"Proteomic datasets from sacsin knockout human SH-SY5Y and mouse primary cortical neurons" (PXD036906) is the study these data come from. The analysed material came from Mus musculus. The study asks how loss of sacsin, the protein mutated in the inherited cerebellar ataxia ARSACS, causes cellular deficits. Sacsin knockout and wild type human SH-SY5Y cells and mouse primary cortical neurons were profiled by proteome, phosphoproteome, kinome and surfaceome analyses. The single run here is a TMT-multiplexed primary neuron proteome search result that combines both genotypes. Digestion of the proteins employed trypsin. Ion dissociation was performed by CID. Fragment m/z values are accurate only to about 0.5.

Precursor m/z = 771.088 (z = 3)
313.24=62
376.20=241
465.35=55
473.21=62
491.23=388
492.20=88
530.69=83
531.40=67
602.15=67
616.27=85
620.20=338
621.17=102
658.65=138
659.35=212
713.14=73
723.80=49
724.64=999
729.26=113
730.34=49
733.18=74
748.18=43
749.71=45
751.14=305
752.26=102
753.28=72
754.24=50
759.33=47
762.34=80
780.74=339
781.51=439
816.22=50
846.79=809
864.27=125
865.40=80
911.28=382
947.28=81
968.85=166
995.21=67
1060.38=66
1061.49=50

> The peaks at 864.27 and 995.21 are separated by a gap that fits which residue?
Difference 130.94, in line with methionine (M) (residue mass 131.04).

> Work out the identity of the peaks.
491.23 y2 +DK(tmt), 620.20 y3 +E, 751.14 y4 +M, 864.27 y5 +L, 995.21 y6 +M, 748.18 y10²⁺, 616.27 b4, 729.26 b5 +L, 816.22 b6 +S, 947.28 b7 +M, 1060.38 b8 +L, 530.69 b8²⁺, 659.35 b10²⁺ +QQ, 724.64 b11²⁺ +M, 780.74 b12²⁺ +L, 846.79 b13²⁺ +M, 911.28 b14²⁺ +E, 968.85 b15²⁺ +D, 473.21 y2-H2O, 602.15 y3-H2O, 733.18 y4-H2O, 492.20 y2 13C, 621.17 y3 13C, 730.34 b5 13C, 752.26 y4 13C, 865.40 y5 13C, 1061.49 b8 13C

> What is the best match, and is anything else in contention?
(tmt)-SSLVLSMLQQMLMEDK(tmt), 99%

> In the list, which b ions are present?
b4, b5, b6, b7, b8, b10, b11, b12, b13, b14 and b15.

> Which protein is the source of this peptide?
RAB11-binding protein RELCH (Relch, Q148V7), residues 637 to 652.

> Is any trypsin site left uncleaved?
It has none.